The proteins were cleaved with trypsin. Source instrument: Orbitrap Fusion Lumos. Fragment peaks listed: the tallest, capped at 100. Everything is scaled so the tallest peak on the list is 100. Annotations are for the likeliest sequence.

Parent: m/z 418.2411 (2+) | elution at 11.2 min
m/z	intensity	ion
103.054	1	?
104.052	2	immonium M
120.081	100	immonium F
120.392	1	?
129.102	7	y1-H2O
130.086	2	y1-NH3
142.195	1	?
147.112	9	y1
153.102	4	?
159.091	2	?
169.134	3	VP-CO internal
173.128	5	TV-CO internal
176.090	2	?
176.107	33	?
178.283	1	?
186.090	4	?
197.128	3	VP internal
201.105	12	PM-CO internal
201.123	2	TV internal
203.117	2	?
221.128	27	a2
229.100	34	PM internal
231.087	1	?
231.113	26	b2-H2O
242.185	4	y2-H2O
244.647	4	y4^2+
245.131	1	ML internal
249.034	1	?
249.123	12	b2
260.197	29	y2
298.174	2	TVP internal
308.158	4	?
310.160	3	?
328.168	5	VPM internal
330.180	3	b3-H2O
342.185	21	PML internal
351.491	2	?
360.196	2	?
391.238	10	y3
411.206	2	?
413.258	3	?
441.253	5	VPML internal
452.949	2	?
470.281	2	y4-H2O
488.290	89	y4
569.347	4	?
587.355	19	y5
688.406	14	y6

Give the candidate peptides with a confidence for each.
FTVPMLK
Probability: 0.99

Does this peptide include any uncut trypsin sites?
The peptide contains none.

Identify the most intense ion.
m/z 120.081: immonium F, the immonium ion of phenylalanine.

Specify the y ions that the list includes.
y1, y2, y3, y4, y5 and y6.